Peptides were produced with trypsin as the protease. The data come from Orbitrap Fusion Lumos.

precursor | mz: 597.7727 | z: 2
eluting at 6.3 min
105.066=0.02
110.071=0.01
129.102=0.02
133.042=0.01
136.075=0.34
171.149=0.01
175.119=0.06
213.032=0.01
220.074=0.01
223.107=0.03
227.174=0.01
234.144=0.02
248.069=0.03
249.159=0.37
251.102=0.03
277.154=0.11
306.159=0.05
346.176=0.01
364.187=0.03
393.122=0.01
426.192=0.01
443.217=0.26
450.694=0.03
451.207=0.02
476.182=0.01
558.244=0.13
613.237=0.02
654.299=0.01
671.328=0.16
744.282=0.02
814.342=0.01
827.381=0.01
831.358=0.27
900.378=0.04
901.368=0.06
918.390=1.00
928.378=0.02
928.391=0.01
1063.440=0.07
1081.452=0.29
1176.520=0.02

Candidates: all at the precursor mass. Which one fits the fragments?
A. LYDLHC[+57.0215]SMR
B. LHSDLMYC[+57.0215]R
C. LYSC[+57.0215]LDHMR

The answer is LYSC[+57.0215]LDHMR, option C. The b and y ion matches total 5 for A, 2 for B and 10 for C.

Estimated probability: 99%
Fragment matches: 110.071 (imm(H)); 133.042 (imm(C(cam))); 136.075 (imm(Y)); 175.119 (y1); 220.074 (int SC[+57.0215]-CO); 223.107 (int YS-CO); 248.069 (int SC[+57.0215]); 249.159 (a2); 251.102 (int YS); 277.154 (b2); 306.159 (y2); 346.176 (b3-H2O); 364.187 (b3); 426.192 (y3-NH3); 443.217 (y3); 450.694 (y7-H2O²⁺); 476.182 (int SC[+57.0215]LD); 558.244 (y4); 654.299 (y5-NH3); 671.328 (y5); 831.358 (y6); 900.378 (y7-H2O); 901.368 (y7-NH3); 918.390 (y7); 1063.440 (y8-H2O); 1081.452 (y8)